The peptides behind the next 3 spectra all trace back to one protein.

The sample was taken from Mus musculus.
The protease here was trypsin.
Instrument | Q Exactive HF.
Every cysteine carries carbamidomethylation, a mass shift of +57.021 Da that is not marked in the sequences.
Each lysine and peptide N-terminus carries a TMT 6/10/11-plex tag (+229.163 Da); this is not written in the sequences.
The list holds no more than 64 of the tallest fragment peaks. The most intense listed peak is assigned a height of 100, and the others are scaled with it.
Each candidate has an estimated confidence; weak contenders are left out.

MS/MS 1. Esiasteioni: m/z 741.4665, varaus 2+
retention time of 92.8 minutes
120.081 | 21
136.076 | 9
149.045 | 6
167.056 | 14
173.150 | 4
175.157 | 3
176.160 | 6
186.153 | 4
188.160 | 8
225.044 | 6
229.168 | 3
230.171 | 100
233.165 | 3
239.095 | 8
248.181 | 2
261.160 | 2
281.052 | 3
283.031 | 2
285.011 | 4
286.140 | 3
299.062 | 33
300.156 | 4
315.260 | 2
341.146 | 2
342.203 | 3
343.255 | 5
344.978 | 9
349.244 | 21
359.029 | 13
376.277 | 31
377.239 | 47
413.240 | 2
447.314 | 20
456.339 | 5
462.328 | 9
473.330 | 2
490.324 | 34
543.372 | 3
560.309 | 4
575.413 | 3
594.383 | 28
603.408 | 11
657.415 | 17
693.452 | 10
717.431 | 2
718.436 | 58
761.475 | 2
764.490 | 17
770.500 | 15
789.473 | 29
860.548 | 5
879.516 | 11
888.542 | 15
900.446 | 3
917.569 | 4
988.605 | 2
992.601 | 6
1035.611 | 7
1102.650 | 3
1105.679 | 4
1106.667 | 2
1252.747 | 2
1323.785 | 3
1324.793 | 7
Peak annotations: 376.28 is y1 +K; 447.31 is y2 +A; 594.38 is y3 +F; 693.45 is y4 +V; 764.49 is y5 +A; 879.52 is y6 +D; 992.60 is y7 +L; 1105.68 is y8 +L; 377.24 is b1 +F; 490.32 is b2 +L; 603.41 is b3 +L; 718.44 is b4 +D; 789.47 is b5 +A; 888.54 is b6 +V; 1035.61 is b7 +F; 349.24 is a1; 462.33 is a2; 575.41 is a3; 761.48 is a5; 860.55 is a6; 286.14 is internal DAV; 300.16 is internal LDA; 342.20 is internal LLD; 413.24 is internal LLDA; 120.08 is F immonium; 230.17 is intact tag
Interpretation: FLLDAVFAK (prob. 0.99)

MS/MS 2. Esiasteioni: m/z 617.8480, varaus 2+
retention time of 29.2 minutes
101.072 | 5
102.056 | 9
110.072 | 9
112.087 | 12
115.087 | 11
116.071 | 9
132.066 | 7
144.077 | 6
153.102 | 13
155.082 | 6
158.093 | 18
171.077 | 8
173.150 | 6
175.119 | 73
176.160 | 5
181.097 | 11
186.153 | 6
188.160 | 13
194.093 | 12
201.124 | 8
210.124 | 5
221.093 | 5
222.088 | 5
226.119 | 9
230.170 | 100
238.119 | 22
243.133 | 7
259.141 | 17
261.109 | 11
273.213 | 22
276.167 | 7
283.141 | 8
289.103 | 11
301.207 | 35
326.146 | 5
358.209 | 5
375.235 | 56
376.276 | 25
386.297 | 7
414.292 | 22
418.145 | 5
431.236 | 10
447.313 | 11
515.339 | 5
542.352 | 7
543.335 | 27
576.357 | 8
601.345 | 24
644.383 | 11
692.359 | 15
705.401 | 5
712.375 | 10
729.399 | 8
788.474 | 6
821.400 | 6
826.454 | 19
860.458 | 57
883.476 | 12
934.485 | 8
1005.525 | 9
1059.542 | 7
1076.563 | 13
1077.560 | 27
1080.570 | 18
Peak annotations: 175.12 is y1 +R; 276.17 is y2 +T; 375.24 is y3 +V; 692.36 is y6 +TTD; 821.40 is y7 +E; 934.49 is y8 +I; 301.21 is b1 +A; 414.29 is b2 +I; 543.34 is b3 +E; 644.38 is b4 +T; 860.46 is b6 +TD; 158.09 is y1-NH3; 259.14 is y2-NH3; 358.21 is y3-NH3; 273.21 is a1; 386.30 is a2; 515.34 is a3; 201.12 is internal VT; 243.13 is internal IE; 102.06 is E immonium; 112.09 is R-NH3 immonium; 230.17 is intact tag
Interpretation: AIETTDVTR (prob. 0.99)

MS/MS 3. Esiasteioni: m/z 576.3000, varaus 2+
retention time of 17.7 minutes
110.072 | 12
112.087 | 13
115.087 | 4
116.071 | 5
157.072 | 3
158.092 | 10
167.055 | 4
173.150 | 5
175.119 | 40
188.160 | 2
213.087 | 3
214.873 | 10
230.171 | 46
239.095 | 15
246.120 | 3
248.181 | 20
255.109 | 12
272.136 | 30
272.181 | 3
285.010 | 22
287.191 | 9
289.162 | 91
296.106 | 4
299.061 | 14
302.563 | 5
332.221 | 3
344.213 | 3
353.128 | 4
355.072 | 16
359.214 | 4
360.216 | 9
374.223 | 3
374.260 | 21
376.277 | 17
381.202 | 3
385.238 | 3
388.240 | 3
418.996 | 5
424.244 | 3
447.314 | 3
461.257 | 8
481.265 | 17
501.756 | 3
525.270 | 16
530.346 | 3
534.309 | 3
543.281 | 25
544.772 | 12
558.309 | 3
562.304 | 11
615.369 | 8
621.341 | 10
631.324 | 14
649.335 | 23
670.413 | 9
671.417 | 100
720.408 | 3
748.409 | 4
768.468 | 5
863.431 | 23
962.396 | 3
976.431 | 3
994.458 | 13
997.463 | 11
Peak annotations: 175.12 is y1 +R; 289.16 is y2 +N; 287.19 is b1 +G; 374.22 is b2 +S; 461.26 is b3 +S; 562.30 is b4 +T; 649.34 is b5 +S; 748.41 is b6 +V; 863.43 is b7 +D; 158.09 is y1-NH3; 272.14 is y2-NH3; 631.32 is b5-H2O; 534.31 is a4; 621.34 is a5; 720.41 is a6; 112.09 is R-NH3 immonium; 230.17 is intact tag
Interpretation: GSSTSVDNR (prob. 0.99)

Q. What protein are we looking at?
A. Ubiquitin carboxyl-terminal hydrolase 47 (Usp47, Q8BY87).

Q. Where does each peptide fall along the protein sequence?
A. AIETTDVTR (250-258), GSSTSVDNR (917-925), FLLDAVFAK (1141-1149).

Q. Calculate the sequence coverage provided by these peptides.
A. 27 of 1376 residues (2%).